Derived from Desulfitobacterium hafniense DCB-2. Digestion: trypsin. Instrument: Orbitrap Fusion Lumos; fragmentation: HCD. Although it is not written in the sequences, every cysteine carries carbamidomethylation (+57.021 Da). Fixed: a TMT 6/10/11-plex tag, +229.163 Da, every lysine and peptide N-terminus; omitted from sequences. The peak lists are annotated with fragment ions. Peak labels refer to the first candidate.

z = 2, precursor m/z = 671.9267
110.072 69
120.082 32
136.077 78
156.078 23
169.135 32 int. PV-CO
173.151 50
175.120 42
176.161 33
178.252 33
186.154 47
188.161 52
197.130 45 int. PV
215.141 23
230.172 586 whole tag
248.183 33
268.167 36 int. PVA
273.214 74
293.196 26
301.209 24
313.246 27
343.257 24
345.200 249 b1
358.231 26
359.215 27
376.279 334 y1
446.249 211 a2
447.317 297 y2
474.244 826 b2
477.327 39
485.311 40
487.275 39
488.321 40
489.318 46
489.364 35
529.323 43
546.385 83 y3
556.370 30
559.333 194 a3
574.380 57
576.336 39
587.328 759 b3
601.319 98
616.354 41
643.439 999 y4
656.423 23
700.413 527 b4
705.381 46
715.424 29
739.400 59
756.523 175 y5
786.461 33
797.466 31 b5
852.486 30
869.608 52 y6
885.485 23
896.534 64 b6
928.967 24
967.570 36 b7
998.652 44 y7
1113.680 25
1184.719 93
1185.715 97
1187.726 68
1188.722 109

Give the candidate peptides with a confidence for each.
DEIIPVAK
Confidence in the match: confident

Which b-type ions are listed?
b1, b2, b3, b4, b5, b6 and b7.